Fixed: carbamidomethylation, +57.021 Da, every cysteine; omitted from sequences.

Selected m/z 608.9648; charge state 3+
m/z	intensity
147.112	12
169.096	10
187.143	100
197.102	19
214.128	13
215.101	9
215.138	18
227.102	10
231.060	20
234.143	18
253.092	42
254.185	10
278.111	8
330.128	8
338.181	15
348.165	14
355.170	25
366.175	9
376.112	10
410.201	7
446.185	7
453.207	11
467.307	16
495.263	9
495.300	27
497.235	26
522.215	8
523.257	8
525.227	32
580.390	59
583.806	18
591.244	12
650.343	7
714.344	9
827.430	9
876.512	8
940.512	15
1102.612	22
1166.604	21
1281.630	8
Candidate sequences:
  TLDDVDPELLEM(ox)YKK | 0.99
PTMs: oxidation on M12
Monoisotopic mass: 1823.8863 Da
Error: -7.5 ppm
Explained intensity: 36%
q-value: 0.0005
Protein: FeS assembly protein SufB (Fjoh_1184, A5FKQ8)
Location: 99-113
Taxon: Flavobacterium johnsoniae
Neutral mass: 1823.873 Da
Stretches of unproven order: T1-L2, D3-V5, P7-E8, E11-K14
Annotation: 147.11: y1 | 714.34: y5 | 827.43: y6 | 940.51: y7 | 1166.60: y9 | 583.81: y9++ | 1281.63: y10 | 215.14: b2 | 650.34: y5-CH4SO | 876.51: y7-CH4SO | 1102.61: y9-CH4SO | 187.14: a2 | 330.13: int DDV

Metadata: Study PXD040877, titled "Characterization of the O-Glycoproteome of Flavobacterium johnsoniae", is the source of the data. The sample material stems from Flavobacterium johnsoniae UW101. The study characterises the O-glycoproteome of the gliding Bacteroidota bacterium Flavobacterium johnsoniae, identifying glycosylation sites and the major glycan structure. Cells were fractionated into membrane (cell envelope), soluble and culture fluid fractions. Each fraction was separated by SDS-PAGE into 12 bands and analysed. Conditions of this sample: strain: UW101; material: soluble fraction; extract: SDS-PAGE gel bands, trypsin digest. Protease used: trypsin. The instrument in this experiment was Orbitrap Fusion Lumos.